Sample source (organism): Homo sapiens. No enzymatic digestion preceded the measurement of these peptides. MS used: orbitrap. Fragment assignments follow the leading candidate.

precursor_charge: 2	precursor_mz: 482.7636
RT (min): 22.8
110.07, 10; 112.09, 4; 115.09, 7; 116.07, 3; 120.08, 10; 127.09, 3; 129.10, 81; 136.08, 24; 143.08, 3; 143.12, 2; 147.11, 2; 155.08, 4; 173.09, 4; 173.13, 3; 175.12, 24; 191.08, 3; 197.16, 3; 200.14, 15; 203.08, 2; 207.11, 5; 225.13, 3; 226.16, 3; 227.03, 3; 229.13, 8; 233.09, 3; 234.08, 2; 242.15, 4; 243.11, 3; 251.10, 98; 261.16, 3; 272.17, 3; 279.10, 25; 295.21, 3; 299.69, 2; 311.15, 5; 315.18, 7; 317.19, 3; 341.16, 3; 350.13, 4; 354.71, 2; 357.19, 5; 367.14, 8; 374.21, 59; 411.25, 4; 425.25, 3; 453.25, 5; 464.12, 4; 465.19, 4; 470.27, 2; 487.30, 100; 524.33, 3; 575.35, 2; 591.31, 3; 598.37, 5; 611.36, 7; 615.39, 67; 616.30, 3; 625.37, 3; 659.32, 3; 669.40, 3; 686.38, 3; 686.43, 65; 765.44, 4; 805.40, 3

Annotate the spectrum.
175.12 y1, 317.19 y3, 374.21 y4, 487.30 y5, 615.39 y6, 686.43 y7, 425.25 y8 2+, 279.10 b2, 350.13 b3, 591.31 b5, 229.13 y2-NH3, 357.19 y4-NH3, 470.27 y5-NH3, 598.37 y6-NH3, 299.69 y6-NH3 2+, 669.40 y7-NH3, 251.10 a2, 115.09 int(AA-CO), 143.08 int(AA), 200.14 int(AK), 242.15 int(LGA), 112.09 Imm-R-NH3, 136.08 Imm-Y

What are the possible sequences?
DYAKLGAAR
Assignment confidence: firm
Likely also present: EAGPSIVHR (2+), giving 411.25 y3, 524.33 y4, 611.36 y5, 765.44 y7